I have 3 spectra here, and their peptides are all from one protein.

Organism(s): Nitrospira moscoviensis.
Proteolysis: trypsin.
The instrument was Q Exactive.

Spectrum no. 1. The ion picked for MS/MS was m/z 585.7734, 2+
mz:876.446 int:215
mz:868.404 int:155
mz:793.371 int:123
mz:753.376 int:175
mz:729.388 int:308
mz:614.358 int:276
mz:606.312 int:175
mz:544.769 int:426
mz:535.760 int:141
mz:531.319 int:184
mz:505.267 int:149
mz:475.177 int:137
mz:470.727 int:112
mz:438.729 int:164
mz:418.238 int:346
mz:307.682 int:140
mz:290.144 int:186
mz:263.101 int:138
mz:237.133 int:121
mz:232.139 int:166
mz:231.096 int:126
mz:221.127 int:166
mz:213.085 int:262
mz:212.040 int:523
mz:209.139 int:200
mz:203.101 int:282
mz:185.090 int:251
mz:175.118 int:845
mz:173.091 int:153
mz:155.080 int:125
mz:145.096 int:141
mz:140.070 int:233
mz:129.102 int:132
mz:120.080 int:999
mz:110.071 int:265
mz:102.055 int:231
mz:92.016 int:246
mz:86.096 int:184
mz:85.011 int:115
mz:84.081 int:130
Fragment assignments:
120.080: F immonium
175.118: y1
418.238: y3
729.388: y6-CH4SO
203.101: a2
614.358: y5-CH4SO
213.085: b2-H2O
102.055: a1
876.446: y7-CH4SO
290.144: y2
531.319: y4
86.096: L/I immonium
438.729: y7-CH4SO++
263.101: FD internal
475.177: b4-H2O
84.081: K-NH3 immonium
231.096: b2
470.727: y7++
Proposed sequence: ETFDM[Oxidation]IKDR
How sure: 99%
Other candidates: none close

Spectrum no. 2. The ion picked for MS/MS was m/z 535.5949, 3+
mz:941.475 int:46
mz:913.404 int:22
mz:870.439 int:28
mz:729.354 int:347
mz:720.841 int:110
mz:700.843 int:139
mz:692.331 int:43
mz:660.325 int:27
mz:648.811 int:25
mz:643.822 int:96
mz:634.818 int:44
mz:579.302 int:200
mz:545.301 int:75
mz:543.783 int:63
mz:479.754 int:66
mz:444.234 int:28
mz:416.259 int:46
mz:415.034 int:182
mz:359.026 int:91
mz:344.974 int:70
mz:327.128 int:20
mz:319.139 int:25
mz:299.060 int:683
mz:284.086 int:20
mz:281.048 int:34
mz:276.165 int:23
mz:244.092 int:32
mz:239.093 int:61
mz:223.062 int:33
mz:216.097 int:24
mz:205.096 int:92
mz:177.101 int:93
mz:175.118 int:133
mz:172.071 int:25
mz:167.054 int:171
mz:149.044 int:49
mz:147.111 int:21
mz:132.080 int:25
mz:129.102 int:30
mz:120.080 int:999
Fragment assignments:
120.080: F immonium
729.354: y13++
579.302: y10++
700.843: y12++
175.118: y1
720.841: y13-NH3++
643.822: y11++
177.101: a2
205.096: b2
545.301: y4
479.754: y8++
543.783: y9++
941.475: y8-NH3
416.259: y3
634.818: y11-H2O++
692.331: y12-NH3++
244.092: NE internal
444.234: y7++
870.439: y7-NH3
660.325: y5
172.071: GN internal
319.139: b3
216.097: NE-CO internal
Proposed sequence: FGNEAQAARDELQR
How sure: 99%
Other candidates: none close

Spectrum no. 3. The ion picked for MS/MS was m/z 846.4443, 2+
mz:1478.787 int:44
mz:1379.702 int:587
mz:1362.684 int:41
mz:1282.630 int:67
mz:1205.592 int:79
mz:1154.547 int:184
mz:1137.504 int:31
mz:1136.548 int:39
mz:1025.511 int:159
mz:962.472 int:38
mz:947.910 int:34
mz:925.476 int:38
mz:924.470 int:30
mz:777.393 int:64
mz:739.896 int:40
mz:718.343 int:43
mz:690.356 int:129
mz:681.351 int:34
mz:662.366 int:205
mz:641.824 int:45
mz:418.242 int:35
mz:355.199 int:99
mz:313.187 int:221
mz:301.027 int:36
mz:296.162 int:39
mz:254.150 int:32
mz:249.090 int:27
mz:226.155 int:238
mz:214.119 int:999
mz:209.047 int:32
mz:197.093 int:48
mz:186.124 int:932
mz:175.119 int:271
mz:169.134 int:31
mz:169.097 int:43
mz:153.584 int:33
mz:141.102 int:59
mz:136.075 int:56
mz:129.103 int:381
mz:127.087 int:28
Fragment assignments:
214.119: b2
186.124: a2
1379.702: y11
175.119: y1
226.155: PK internal
313.187: b3
662.366: y5
1154.547: y9
1025.511: y8
690.356: y11++
355.199: PKE internal
777.393: y6
197.093: b2-NH3
641.824: y10++
718.343: PKETFD internal
1362.684: y11-NH3
739.896: y12++
296.162: b3-NH3
1136.548: y9-H2O
418.242: y3
681.351: y11-H2O++
924.470: y7
Proposed sequence: NVVPKETFDMIKDR
How sure: 99%
Other candidates: none close

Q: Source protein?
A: Uncharacterized protein (NITMOv2_0954, A0A0K2G8V4).

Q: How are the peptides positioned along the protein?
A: FGNEAQAARDELQR (63-76), NVVPKETFDMIKDR (211-224), ETFDMIKDR (216-224).

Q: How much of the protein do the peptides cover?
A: That is 28 of 229 residues, so 12%.